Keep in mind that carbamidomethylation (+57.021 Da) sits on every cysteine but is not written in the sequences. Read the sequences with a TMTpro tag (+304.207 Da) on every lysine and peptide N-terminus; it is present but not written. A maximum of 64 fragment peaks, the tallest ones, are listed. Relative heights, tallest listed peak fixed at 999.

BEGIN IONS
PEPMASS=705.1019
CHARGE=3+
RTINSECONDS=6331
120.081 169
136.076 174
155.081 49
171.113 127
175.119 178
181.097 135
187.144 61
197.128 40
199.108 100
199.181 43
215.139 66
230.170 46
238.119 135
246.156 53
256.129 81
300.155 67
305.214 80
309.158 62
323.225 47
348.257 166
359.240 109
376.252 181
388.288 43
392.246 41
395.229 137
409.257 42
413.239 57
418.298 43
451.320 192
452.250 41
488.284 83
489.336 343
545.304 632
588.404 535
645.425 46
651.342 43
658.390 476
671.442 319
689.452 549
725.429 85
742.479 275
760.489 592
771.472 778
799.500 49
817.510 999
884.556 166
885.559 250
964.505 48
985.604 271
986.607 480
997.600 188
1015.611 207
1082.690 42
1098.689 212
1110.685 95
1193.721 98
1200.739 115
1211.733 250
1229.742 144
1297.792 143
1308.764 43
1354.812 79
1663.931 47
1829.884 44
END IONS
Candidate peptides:
#1 ALVTAGPTLTILLGELAR - confident, 99%
Formula: C90[13C]7H170N22[15N]2O27
Precursor mass error: -0.2 ppm
From protein: Phospholipid phosphatase-related protein type 2 (Plppr2, Q6W5G4)
Organism: Rattus norvegicus
Observed mass: 2112.284 Da
Cleavage: one end was not made by the enzyme
Order not shown by the fragments: P7-T8
Labelled peaks: 155.081 internal GP | 171.113 internal LG | 175.119 y_1 | 181.097 internal PT-H2O | 187.144 internal TL-CO | 197.128 internal TL-H2O | 199.108 internal PT | 215.139 internal TL | 238.119 internal GPT-H2O | 246.156 y_2 | 256.129 internal GPT | 300.155 internal LGE | 305.214 tag ion | 348.257 a_1 | 359.240 y_3 | 376.252 b_1 | 413.239 internal PTLT | 488.284 y_4 | 489.336 b_2 | 545.304 y_5 | 588.404 b_3 | 658.390 y_6 | 671.442 b_4-H2O | 689.452 b_4 | 742.479 b_5-H2O | 760.489 b_5 | 771.472 y_7 | 799.500 b_6-H2O | 817.510 b_6 | 884.556 y_8 | 985.604 y_9 | 997.600 b_8-H2O | 1015.611 b_8 | 1098.689 y_10 | 1110.685 b_9-H2O | 1211.733 b_10-H2O | 1229.742 b_10

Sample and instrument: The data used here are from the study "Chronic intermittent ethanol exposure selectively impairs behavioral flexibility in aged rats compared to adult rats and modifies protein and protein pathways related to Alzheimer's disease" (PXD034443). This one is from Rattus norvegicus. Experimental condition: material: hippocampus; time: aged (70 weeks old at start); tmt mix: ethanol gavage and water gavage rats; fraction: 24. Enzyme used for proteolysis: trypsin. MS/MS acquired on Q Exactive HF.